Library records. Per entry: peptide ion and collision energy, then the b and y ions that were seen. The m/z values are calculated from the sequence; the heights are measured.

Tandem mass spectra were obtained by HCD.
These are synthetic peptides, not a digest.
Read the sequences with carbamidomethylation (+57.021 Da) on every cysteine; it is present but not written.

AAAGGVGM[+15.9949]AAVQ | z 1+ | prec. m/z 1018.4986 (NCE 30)
143.081 | 2.0 b2; 214.119 | 7.0 b3;
246.145 | 5.0 y2; 271.140 | 7.0 b4;
328.162 | 35.0 b5; 388.219 | 4.0 y4;
427.230 | 44.0 b6; 484.251 | 28.0 b7;
535.254 | 4.0 y5; 592.276 | 9.0 y6;
631.287 | 97.0 b8; 691.344 | 20.0 y7;
702.324 | 99.0 b9; 748.366 | 4.0 y8;
773.361 | 100.0 b10; 805.387 | 6.0 y9;
872.429 | 34.0 b11; 876.424 | 4.0 y10

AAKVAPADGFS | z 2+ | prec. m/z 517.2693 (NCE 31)
106.050 | 24.0 y1; 143.081 | 10.0 b2;
253.118 | 26.0 y2; 269.671 | 10.0 b6++;
271.176 | 10.0 b3; 305.190 | 4.0 b7++;
310.140 | 2.0 y3; 362.703 | 20.0 b8++;
370.245 | 29.0 b4; 391.214 | 16.0 b9++;
425.167 | 2.0 y4; 441.282 | 77.0 b5;
464.748 | 2.0 b10++; 496.204 | 2.0 y5;
538.335 | 5.0 b6; 593.257 | 41.0 y6;
609.372 | 14.0 b7; 664.294 | 5.0 y7;
724.399 | 13.0 b8; 781.420 | 100.0 b9;
891.457 | 4.0 y9; 928.489 | 5.0 b10

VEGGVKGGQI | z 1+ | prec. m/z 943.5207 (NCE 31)
229.118 | 16.0 b2; 286.140 | 6.0 b3;
343.161 | 60.0 b4; 442.230 | 33.0 b5;
502.298 | 100.0 y5; 570.325 | 13.0 b6;
601.367 | 11.0 y6; 627.346 | 30.0 b7;
658.388 | 10.0 y7; 684.367 | 24.0 b8;
715.410 | 42.0 y8; 812.426 | 41.0 b9;
844.452 | 10.0 y9

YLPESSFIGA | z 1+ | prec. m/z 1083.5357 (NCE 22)
407.229 | 1.0 y4; 503.250 | 3.0 b4;
581.293 | 4.0 y6; 590.282 | 6.0 b5;
677.314 | 7.0 b6; 807.388 | 100.0 y8;
824.383 | 50.0 b7; 920.472 | 1.0 y9;
937.467 | 98.0 b8; 994.488 | 18.0 b9

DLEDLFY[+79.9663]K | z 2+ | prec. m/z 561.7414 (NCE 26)
147.113 | 5.0 y1; 229.118 | 76.0 b2;
325.651 | 4.0 y4++; 358.161 | 17.0 b3;
390.142 | 26.0 y2; 447.686 | 4.0 y6++;
473.188 | 17.0 b4; 504.228 | 5.0 y7++;
537.211 | 61.0 y3; 586.272 | 6.0 b5;
650.295 | 36.0 y4; 765.322 | 90.0 y5;
894.365 | 100.0 y6

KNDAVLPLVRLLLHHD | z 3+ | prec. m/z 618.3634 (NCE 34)
134.045 | 2.0 y1; 243.145 | 8.0 b2;
271.104 | 100.0 y2; 358.172 | 8.0 b3;
408.163 | 15.0 y3; 429.209 | 3.0 b4;
521.247 | 4.0 y4; 528.278 | 4.0 b5;
553.838 | 1.0 b10++; 606.864 | 22.0 y10++;
610.380 | 1.0 b11++; 634.331 | 1.0 y5;
641.362 | 5.0 b6; 663.406 | 14.0 y11++;
666.922 | 4.0 b12++; 712.940 | 9.0 y12++;
723.464 | 6.0 b13++; 747.415 | 1.0 y6;
748.459 | 11.0 y13++; 791.993 | 24.0 b14++;
805.972 | 15.0 y14++; 862.994 | 20.0 y15++;
1212.721 | 10.0 y10; 1325.805 | 1.0 y11

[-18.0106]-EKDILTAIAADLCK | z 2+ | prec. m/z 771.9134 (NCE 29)
147.113 | 8.0 y1; 240.134 | 37.0 b2;
307.143 | 30.0 y2; 355.161 | 51.0 b3;
420.228 | 28.0 y3; 468.245 | 76.0 b4;
535.254 | 17.0 y4; 581.329 | 42.0 b5;
606.292 | 28.0 y5; 677.329 | 74.0 y6;
682.377 | 12.0 b6; 753.414 | 15.0 b7;
790.413 | 48.0 y7; 861.450 | 57.0 y8;
866.498 | 12.0 b8; 937.535 | 4.0 b9;
962.498 | 100.0 y9; 1008.572 | 2.0 b10;
1075.582 | 52.0 y10; 1123.599 | 7.0 b11;
1188.666 | 6.0 y11; 1236.683 | 2.0 b12;
1303.693 | 6.0 y12; 1396.714 | 1.0 b13

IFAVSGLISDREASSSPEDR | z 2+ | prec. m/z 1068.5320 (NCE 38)
175.119 | 100.0 y1; 261.160 | 71.0 b2;
290.146 | 55.0 y2; 332.197 | 74.0 b3;
516.241 | 19.0 y4; 567.263 | 69.0 y10++;
575.319 | 6.0 b6; 603.273 | 5.0 y5;
688.403 | 7.0 b7; 690.305 | 7.0 y6;
777.337 | 12.0 y7; 848.374 | 22.0 y8;
853.403 | 4.0 y16++; 977.417 | 20.0 y9;
1011.990 | 5.0 y19++; 1159.647 | 5.0 b11

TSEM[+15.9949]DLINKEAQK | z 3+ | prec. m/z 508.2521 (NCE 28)
147.113 | 12.0 y1; 189.087 | 33.0 b2;
275.171 | 3.0 y2; 302.177 | 3.0 y5++;
318.130 | 1.0 b3; 346.208 | 9.0 y3;
359.198 | 12.0 y6++; 415.740 | 9.0 y7++;
472.282 | 16.0 y8++; 475.251 | 15.0 y4;
529.796 | 17.0 y9++; 580.192 | 7.0 b5;
603.313 | 47.0 y10++; 667.835 | 100.0 y11++;
693.276 | 6.0 b6; 711.351 | 95.0 y12++;
717.389 | 25.0 y6; 830.473 | 12.0 y7;
943.557 | 4.0 y8; 1058.584 | 6.0 y9

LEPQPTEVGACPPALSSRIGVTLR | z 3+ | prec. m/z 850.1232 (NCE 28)
175.119 | 3.2 y1; 243.134 | 3.2 b2;
468.245 | 1.1 b4; 683.912 | 9.5 y13++;
763.927 | 7.4 y14++; 799.446 | 4.2 y15++;
827.956 | 25.3 y16++; 877.491 | 16.8 y17++;
942.012 | 6.3 y18++; 992.536 | 5.3 y19++;
1041.062 | 100.0 y20++; 1105.092 | 1.1 y21++;
1153.618 | 8.4 y22++